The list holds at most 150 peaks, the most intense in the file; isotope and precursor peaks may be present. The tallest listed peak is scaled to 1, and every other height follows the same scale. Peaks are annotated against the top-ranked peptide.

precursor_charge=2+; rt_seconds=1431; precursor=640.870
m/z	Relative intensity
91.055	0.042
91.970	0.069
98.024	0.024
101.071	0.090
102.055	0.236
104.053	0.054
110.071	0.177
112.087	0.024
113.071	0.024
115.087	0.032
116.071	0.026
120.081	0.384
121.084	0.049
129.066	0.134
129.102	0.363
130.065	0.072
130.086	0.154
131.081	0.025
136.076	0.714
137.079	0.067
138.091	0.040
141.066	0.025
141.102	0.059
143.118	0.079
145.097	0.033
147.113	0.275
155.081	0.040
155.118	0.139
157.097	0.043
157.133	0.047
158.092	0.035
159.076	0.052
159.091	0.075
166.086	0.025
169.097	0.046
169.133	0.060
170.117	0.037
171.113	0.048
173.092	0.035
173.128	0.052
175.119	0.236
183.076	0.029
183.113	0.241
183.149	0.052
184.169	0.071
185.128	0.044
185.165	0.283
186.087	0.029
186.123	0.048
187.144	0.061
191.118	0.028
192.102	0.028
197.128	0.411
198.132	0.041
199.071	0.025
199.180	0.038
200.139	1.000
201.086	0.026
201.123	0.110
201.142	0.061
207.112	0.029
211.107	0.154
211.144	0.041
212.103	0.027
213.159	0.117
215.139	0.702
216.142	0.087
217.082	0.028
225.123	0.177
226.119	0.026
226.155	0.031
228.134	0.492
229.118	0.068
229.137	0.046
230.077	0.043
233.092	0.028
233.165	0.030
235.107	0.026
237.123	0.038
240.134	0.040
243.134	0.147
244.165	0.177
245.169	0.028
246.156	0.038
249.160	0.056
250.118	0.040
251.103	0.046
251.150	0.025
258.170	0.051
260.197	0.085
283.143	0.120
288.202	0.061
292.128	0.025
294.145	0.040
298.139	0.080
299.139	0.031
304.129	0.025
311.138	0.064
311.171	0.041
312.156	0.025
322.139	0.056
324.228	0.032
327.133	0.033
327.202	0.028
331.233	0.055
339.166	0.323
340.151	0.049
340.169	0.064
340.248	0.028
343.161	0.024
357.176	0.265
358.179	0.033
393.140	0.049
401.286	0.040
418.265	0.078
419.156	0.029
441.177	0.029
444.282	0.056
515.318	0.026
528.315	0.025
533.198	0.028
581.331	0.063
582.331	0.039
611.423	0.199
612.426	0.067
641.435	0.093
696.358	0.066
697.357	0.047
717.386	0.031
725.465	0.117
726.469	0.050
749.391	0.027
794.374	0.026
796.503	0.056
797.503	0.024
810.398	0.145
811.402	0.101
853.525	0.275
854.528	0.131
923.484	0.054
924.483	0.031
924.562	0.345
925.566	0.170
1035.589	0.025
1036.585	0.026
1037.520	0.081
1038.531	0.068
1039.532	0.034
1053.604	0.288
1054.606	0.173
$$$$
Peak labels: {"175.119": "y1 +R", "288.202": "y2 +L", "401.286": "y3 +I", "611.423": "y5 +PI", "725.465": "y6 +N", "796.503": "y7 +A", "853.525": "y8 +G", "924.562": "y9 +A", "1053.604": "y10 +E", "228.134": "b2 +NL", "357.176": "b3 +E", "158.092": "y1-NH3", "1035.589": "y10-H2O", "1036.585": "y10-NH3", "211.107": "b2-NH3", "339.166": "b3-H2O", "340.151": "b3-NH3", "200.139": "a2", "324.228": "internal PII", "102.055": "imm(E)", "112.087": "imm(R-NH3)", "201.142": "a2 M+1", "229.137": "b2 M+1", "340.169": "b3-H2O M+1", "358.179": "b3 M+1", "612.426": "y5 M+1", "726.469": "y6 M+1", "797.503": "y7 M+1", "854.528": "y8 M+1", "925.566": "y9 M+1", "1054.606": "y10 M+1"}
Plausible peptides: {"NLEAGANPIILR": 0.99}
PTMs: none; Molecular formula: C56H97N17O17; Bonds covered: 9 of 11; Precursor neutral mass: 1279.725 Da

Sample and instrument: The proteins had been digested by trypsin. The instrument was Q Exactive, and the fragmentation method was HCD.